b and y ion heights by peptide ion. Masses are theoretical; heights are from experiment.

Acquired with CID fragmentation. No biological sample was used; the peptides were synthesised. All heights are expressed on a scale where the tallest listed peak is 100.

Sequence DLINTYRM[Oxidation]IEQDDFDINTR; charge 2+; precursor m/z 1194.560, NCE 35
Mz = 390.210 h = 3 assignment = y3,
Mz = 456.245 h = 1 assignment = b4,
Mz = 503.294 h = 93 assignment = y4,
Mz = 557.293 h = 1 assignment = b5,
Mz = 562.254 h = 1 assignment = y9 2+,
Mz = 618.321 h = 7 assignment = y5,
Mz = 626.776 h = 1 assignment = y10 2+,
Mz = 633.313 h = 1 assignment = b10 2+,
Mz = 683.318 h = 1 assignment = y11 2+,
Mz = 697.343 h = 1 assignment = b11 2+,
Mz = 720.356 h = 1 assignment = b6,
Mz = 754.856 h = 1 assignment = b12 2+,
Mz = 765.389 h = 100 assignment = y6,
Mz = 812.370 h = 1 assignment = b13 2+,
Mz = 834.886 h = 3 assignment = y13 2+,
Mz = 876.457 h = 8 assignment = b7,
Mz = 880.416 h = 82 assignment = y7,
Mz = 916.418 h = 4 assignment = y14 2+,
Mz = 943.417 h = 3 assignment = b15 2+,
Mz = 966.941 h = 4 assignment = y15 2+,
Mz = 995.443 h = 12 assignment = y8,
Mz = 999.959 h = 2 assignment = b16 2+,
Mz = 1023.493 h = 5 assignment = b8,
Mz = 1023.963 h = 5 assignment = y16 2+,
Mz = 1056.981 h = 2 assignment = b17 2+,
Mz = 1080.505 h = 2 assignment = y17 2+,
Mz = 1107.505 h = 7 assignment = b18 2+,
Mz = 1123.501 h = 30 assignment = y9,
Mz = 1136.577 h = 6 assignment = b9,
Mz = 1137.047 h = 78 assignment = y18 2+,
Mz = 1252.544 h = 5 assignment = y10,
Mz = 1265.620 h = 16 assignment = b10,
Mz = 1365.628 h = 6 assignment = y11,
Mz = 1393.678 h = 7 assignment = b11,
Mz = 1508.705 h = 40 assignment = b12,
Mz = 1512.663 h = 2 assignment = y12,
Mz = 1623.732 h = 52 assignment = b13,
Mz = 1770.800 h = 4 assignment = b14,
Mz = 1831.828 h = 1 assignment = y14,
Mz = 1885.827 h = 30 assignment = b15,
Mz = 1998.911 h = 3 assignment = b16

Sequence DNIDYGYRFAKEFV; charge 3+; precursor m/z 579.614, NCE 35
Mz = 230.077 h = 17 assignment = b2,
Mz = 265.155 h = 1 assignment = y2,
Mz = 297.168 h = 1 assignment = y5 2+,
Mz = 343.161 h = 6 assignment = b3,
Mz = 370.703 h = 1 assignment = y6 2+,
Mz = 394.197 h = 1 assignment = y3,
Mz = 448.753 h = 3 assignment = y7 2+,
Mz = 458.188 h = 3 assignment = b4,
Mz = 499.222 h = 3 assignment = b8 2+,
Mz = 522.292 h = 5 assignment = y4,
Mz = 530.285 h = 8 assignment = y8 2+,
Mz = 558.795 h = 22 assignment = y9 2+,
Mz = 593.329 h = 2 assignment = y5,
Mz = 608.275 h = 1 assignment = b10 2+,
Mz = 621.251 h = 2 assignment = b5,
Mz = 640.327 h = 38 assignment = y10 2+,
Mz = 672.323 h = 1 assignment = b11 2+,
Mz = 678.273 h = 1 assignment = b6,
Mz = 697.841 h = 79 assignment = y11 2+,
Mz = 740.398 h = 3 assignment = y6,
Mz = 754.383 h = 100 assignment = y12 2+,
Mz = 810.378 h = 7 assignment = b13 2+,
Mz = 811.404 h = 3 assignment = y13 2+,
Mz = 841.336 h = 1 assignment = b7,
Mz = 896.499 h = 1 assignment = y7,
Mz = 997.437 h = 1 assignment = b8,
Mz = 1059.562 h = 1 assignment = y8,
Mz = 1116.584 h = 1 assignment = y9,
Mz = 1144.506 h = 1 assignment = b9,
Mz = 1215.543 h = 1 assignment = b10

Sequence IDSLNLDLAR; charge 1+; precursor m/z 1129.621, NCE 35
Mz = 359.240 h = 9 assignment = y3,
Mz = 429.234 h = 1 assignment = b4,
Mz = 474.267 h = 1 assignment = y4,
Mz = 543.277 h = 1 assignment = b5,
Mz = 587.351 h = 1 assignment = y5,
Mz = 656.361 h = 1 assignment = b6,
Mz = 701.394 h = 1 assignment = y6,
Mz = 771.388 h = 1 assignment = b7,
Mz = 814.478 h = 1 assignment = y7,
Mz = 884.472 h = 3 assignment = b8,
Mz = 901.510 h = 100 assignment = y8,
Mz = 955.509 h = 1 assignment = b9,
Mz = 1016.537 h = 1 assignment = y9

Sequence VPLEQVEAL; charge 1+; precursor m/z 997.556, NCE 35
Mz = 310.213 h = 1 assignment = b3,
Mz = 332.182 h = 1 assignment = y3,
Mz = 431.250 h = 2 assignment = y4,
Mz = 439.255 h = 3 assignment = b4,
Mz = 559.309 h = 4 assignment = y5,
Mz = 567.314 h = 49 assignment = b5,
Mz = 666.382 h = 50 assignment = b6,
Mz = 688.351 h = 3 assignment = y6,
Mz = 795.425 h = 65 assignment = b7,
Mz = 866.462 h = 100 assignment = b8,
Mz = 898.488 h = 6 assignment = y8

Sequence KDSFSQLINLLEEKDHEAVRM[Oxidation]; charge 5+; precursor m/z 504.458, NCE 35
Mz = 166.053 h = 4 assignment = y1,
Mz = 166.084 h = 4 assignment = b3 2+,
Mz = 211.115 h = 1 assignment = y3 2+,
Mz = 239.618 h = 1 assignment = b4 2+,
Mz = 244.129 h = 2 assignment = b2,
Mz = 246.634 h = 1 assignment = y4 2+,
Mz = 253.459 h = 1 assignment = y6 3+,
Mz = 283.134 h = 4 assignment = b5 2+,
Mz = 291.801 h = 1 assignment = y7 3+,
Mz = 311.155 h = 1 assignment = y5 2+,
Mz = 322.154 h = 1 assignment = y2,
Mz = 331.161 h = 1 assignment = b3,
Mz = 334.499 h = 1 assignment = y8 3+,
Mz = 347.164 h = 6 assignment = b6 2+,
Mz = 377.513 h = 3 assignment = y9 3+,
Mz = 379.684 h = 1 assignment = y6 2+,
Mz = 403.706 h = 16 assignment = b7 2+,
Mz = 420.528 h = 4 assignment = y10 3+,
Mz = 421.223 h = 3 assignment = y3,
Mz = 458.222 h = 7 assignment = y11 3+,
Mz = 460.248 h = 13 assignment = b8 2+,
Mz = 478.230 h = 16 assignment = b4,
Mz = 492.260 h = 6 assignment = y4,
Mz = 501.245 h = 1 assignment = y8 2+,
Mz = 517.269 h = 1 assignment = b9 2+,
Mz = 533.931 h = 42 assignment = y13 3+,
Mz = 549.298 h = 1 assignment = b14 3+,
Mz = 565.262 h = 12 assignment = b5,
Mz = 571.626 h = 100 assignment = y14 3+,
Mz = 573.811 h = 3 assignment = b10 2+,
Mz = 587.640 h = 1 assignment = b15 3+,
Mz = 621.302 h = 3 assignment = y5,
Mz = 630.288 h = 9 assignment = y10 2+,
Mz = 630.353 h = 9 assignment = b11 2+,
Mz = 633.327 h = 2 assignment = b16 3+,
Mz = 652.007 h = 20 assignment = y16 3+,
Mz = 686.830 h = 2 assignment = y11 2+,
Mz = 693.320 h = 30 assignment = b6,
Mz = 700.020 h = 1 assignment = b18 3+,
Mz = 730.040 h = 3 assignment = y18 3+,
Mz = 733.043 h = 1 assignment = b19 3+,
Mz = 743.372 h = 1 assignment = y12 2+,
Mz = 758.361 h = 1 assignment = y6,
Mz = 759.051 h = 1 assignment = y19 3+,
Mz = 759.396 h = 1 assignment = b13 2+,
Mz = 785.076 h = 1 assignment = b20 3+,
Mz = 797.393 h = 1 assignment = y20 3+,
Mz = 800.393 h = 1 assignment = y13 2+,
Mz = 806.404 h = 10 assignment = b7,
Mz = 823.443 h = 1 assignment = b14 2+,
Mz = 873.388 h = 1 assignment = y7,
Mz = 913.477 h = 1 assignment = y15 2+,
Mz = 919.488 h = 1 assignment = b8,
Mz = 1033.531 h = 1 assignment = b9,
Mz = 1094.557 h = 1 assignment = y18 2+,
Mz = 1146.615 h = 1 assignment = b10